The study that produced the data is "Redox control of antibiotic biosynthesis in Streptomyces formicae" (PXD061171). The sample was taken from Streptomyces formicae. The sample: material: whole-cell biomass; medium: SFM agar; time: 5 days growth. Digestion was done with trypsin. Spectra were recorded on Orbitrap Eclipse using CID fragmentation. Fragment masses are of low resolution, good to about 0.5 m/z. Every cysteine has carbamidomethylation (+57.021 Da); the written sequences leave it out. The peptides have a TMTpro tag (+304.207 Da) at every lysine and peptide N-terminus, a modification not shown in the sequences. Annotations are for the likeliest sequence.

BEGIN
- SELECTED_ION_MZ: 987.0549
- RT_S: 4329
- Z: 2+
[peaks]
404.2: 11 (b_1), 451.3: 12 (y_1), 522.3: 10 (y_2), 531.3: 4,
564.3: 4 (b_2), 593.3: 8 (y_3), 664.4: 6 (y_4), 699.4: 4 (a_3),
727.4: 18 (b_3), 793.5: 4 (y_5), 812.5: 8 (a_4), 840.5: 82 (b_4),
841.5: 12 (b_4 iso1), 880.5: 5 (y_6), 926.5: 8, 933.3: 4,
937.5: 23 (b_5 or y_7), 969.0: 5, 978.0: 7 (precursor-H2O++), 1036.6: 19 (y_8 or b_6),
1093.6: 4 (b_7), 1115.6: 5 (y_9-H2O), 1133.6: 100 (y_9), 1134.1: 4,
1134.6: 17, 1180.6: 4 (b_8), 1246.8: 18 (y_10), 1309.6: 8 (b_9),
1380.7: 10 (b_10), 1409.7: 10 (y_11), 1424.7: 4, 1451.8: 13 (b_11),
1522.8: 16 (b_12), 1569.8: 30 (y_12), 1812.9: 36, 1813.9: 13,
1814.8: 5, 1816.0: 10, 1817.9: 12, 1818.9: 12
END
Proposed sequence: VCYLPVGSEAAAK (very strong, 99%)
Formula: C76[13C]14H147N17[15N]4O25S
Mass error: +0.2 ppm
Bond coverage: 10 of 12
Species: Streptomyces formicae
Specificity: one end was not made by the enzyme
Order not fixed by the main ion series: P5-G7